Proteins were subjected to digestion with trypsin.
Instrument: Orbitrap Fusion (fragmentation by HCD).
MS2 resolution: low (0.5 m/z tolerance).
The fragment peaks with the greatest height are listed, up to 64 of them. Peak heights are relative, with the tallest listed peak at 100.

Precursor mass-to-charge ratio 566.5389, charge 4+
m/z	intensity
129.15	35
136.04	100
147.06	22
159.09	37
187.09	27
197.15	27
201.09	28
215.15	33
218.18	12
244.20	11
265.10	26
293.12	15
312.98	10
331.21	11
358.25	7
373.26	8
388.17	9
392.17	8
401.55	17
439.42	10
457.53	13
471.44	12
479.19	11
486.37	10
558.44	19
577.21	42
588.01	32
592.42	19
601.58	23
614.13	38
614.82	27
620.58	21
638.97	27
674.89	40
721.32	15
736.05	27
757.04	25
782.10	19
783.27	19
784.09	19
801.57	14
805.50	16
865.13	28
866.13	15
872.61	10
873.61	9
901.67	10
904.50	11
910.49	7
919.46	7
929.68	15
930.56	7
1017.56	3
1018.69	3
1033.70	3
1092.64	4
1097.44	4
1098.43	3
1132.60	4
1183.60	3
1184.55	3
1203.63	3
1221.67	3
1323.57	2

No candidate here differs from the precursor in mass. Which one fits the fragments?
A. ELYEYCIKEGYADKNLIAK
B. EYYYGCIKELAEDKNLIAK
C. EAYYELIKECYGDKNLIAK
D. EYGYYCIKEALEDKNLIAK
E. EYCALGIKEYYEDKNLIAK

A, which is ELYEYCIKEGYADKNLIAK. b and y ions with a match: 16 for A, 11 for B, 8 for C, 11 for D and 11 for E.

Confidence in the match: 0.99
Fragment ions:
- y1-H2O+, 129.15
- imm Y, 136.04
- y1+, 147.06
- y2-NH3+, 201.09
- a2+, 215.15
- y2+, 218.18
- y3+, 331.21
- b3-H2O+, 388.17
- y5+, 558.44
- y15+++ or b9-H2O++, 577.21
- b10++, 614.82
- y7+, 801.57
- y15++, 865.13
- y8+, 872.61
- b15-H2O++, 901.67
- b15++, 910.49
- y16++, 929.68
- y9-H2O+, 1017.56
- y9-NH3+, 1018.69
- y10+, 1092.64
- y11-H2O+, 1203.63
- y11+, 1221.67